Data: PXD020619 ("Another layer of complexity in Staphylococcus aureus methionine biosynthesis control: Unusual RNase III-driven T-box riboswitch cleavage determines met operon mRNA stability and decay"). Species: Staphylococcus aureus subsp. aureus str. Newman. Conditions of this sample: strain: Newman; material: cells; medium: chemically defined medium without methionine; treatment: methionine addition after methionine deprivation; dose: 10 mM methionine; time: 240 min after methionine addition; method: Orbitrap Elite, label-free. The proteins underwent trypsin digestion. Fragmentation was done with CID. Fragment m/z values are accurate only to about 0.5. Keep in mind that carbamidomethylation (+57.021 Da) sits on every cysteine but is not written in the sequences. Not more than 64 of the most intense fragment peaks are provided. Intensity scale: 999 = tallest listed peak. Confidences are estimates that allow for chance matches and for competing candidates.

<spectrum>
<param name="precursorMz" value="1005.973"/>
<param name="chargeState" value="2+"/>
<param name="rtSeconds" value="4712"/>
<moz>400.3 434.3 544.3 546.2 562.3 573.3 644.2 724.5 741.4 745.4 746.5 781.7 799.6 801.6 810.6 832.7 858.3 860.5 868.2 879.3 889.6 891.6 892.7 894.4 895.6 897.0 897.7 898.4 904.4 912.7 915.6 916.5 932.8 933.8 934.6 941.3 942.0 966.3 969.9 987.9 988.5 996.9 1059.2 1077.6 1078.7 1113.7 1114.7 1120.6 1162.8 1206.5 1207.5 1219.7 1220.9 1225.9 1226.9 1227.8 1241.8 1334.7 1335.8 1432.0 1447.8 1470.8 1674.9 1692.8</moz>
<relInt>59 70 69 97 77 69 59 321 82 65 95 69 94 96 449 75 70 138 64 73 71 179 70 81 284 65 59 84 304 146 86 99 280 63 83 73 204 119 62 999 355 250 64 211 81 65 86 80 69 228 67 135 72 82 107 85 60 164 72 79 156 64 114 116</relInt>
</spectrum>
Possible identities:
#1 EFDGDIKEWSLEKDDGK, probability 0.99
Chemical formula: C88H131N21O33
Calculated mass: 2009.9218 Da
Backbone bonds with an ion: 12 of 16
Order not shown by the fragments: E1-F2, G4-D5, L11-E12, G16-K17
Identified fragments:
810.6: y(14)++
724.5: y(12)++
904.4: b(15)++
996.9: precursor-H2O++
1206.5: y(10)
1077.6: y(9)
891.6: y(8)
1334.7: y(11)
1447.8: y(12)
1692.8: b(14)
1674.9: b(14)-H2O
546.2: b(5)-H2O
801.6: y(14)-H2O++
934.6: b(8)
1078.7: y(9) M+1
1120.6: b(9)
562.3: y(5)
1335.8: y(11) M+1
434.3: y(4)
892.7: y(8) M+1
544.3: y(5)-H2O
1207.5: b(10)
868.2: y(15)++